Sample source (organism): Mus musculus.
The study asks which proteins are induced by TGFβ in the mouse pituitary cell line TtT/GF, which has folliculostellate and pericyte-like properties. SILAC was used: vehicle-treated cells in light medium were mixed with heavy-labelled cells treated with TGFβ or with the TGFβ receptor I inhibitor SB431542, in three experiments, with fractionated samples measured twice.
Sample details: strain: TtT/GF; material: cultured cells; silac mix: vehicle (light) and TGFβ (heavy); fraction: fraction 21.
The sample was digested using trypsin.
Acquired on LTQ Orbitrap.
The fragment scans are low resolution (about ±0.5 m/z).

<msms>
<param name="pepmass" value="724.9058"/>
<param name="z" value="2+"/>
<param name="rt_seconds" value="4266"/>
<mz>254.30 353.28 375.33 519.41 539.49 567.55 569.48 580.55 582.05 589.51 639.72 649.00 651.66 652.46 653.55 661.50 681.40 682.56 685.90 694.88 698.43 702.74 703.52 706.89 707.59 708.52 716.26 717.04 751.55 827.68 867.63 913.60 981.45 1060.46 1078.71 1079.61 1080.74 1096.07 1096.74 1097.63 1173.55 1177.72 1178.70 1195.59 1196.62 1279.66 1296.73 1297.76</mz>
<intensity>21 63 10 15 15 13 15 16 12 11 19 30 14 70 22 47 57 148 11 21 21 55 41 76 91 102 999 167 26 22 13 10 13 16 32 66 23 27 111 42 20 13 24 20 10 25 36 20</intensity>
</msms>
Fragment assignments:
254.30 → y2
353.28 → y3
649.00 → b10(2+)
681.40 → b5-NH3
698.43 → b5
716.26 → prec-H2O(2+)
751.55 → y6
1078.71 → b8-H2O
1079.61 → b8-NH3
1080.74 → b8-NH3 isotope
1096.74 → b8
1097.63 → b8 isotope
1178.70 → b9-NH3
1279.66 → b10-NH3
1296.73 → b10
1297.76 → b10 isotope
Sequence: QFLFR(+6)PWDVTK(+6) - 99%
Modifications: a heavy SILAC label on R5 and a heavy SILAC label on K11; Chemical formula: C58[13C]12H101N17O16; Precursor error: -3.1 ppm; Bonds covered: 4 of 10; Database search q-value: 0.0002; Source protein: Ubiquitin-like modifier-activating enzyme 1 (Uba1, Q02053); Observed mass: 1447.797 Da